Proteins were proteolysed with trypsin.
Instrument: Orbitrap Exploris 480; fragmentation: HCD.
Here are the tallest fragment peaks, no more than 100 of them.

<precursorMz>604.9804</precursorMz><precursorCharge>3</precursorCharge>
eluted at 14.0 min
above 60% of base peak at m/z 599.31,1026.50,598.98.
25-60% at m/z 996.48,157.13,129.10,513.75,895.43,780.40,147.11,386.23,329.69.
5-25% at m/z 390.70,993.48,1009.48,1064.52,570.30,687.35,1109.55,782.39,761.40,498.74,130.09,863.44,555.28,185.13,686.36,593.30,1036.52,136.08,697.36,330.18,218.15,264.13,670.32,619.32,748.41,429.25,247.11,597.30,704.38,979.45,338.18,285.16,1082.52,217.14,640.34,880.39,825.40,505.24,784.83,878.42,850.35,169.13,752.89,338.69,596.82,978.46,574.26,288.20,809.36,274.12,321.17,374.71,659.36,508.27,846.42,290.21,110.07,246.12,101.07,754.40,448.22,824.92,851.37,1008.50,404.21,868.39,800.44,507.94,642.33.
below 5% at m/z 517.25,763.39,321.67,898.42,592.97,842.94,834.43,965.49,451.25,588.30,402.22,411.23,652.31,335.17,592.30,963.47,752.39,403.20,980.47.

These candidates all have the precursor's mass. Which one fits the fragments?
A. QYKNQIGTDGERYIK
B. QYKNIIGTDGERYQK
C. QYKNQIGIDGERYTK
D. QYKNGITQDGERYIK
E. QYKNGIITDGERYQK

Answer: E

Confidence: 99%
Fragment assignments:
  101.07 a1+
  129.10 y1-H2O+
  130.09 y1-NH3+
  136.08 Imm-Y
  147.11 y1+
  264.13 a2+
  274.12 b2-H2O+
  285.16 NGI internal
  390.70 y6++
  402.22 b3-H2O+
  403.20 b3-NH3+
  448.22 y7++
  451.25 b8-NH3++
  498.74 y8++
  507.94 y13+++
  508.27 y13+++ M+1
  555.28 y9++
  574.26 b5-NH3+
  598.98 precursor-H2O+++
  599.31 precursor-NH3+++
  640.34 y11++
  686.36 b6-H2O+
  687.35 b6-NH3+
  697.36 y12++
  704.38 b6+
  752.39 y13-H2O++
  752.89 y13-NH3++
  761.40 y13++
  780.40 y6+
  800.44 b7-NH3+
  824.92 b14-H2O++
  825.40 b14-NH3++
  834.43 y14-NH3++
  842.94 y14++
  895.43 y7+
  978.46 y8-H2O+
  979.45 y8-NH3+
  996.48 y8+
  1109.55 y9+
Further peaks fit a co-eluting peptide: AIYDRYPNAK [z=2] - b2+ 185.13, y2+ 218.15, y4+ 429.25, b5+ 619.32, y6+ 748.41, b6+ 782.39, y7+ 863.44, b8+ 993.48, y8+ 1026.50, b9+ 1064.52